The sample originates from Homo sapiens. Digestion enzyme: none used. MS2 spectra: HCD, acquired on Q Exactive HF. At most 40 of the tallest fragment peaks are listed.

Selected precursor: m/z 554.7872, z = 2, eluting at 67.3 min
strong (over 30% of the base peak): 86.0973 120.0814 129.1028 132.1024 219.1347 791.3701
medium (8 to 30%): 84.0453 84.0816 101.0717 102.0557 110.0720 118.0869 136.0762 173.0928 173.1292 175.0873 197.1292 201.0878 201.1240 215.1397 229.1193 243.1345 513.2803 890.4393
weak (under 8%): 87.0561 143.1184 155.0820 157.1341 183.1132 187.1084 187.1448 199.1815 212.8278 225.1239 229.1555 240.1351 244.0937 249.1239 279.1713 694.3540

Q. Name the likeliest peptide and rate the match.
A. RIQDYDVSL (very strong, 99%)

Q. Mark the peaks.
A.
immonium Q-NH3	84.05
immonium L/I	86.10
immonium Q	101.07
y1	132.10
immonium Y	136.08
internal-VS	187.11
y2-H2O	201.12
y2	219.13
internal-QD	244.09
b4	513.28
b6	791.37
b7	890.44

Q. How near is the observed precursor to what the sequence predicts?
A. theoretical_mz=554.7853; error=+3.4 ppm.

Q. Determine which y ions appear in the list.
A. y1 and y2.

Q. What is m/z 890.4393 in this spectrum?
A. m/z 890.4393 is labelled b7, which refers to the first 7 residues (RIQDYDV), charge 1+.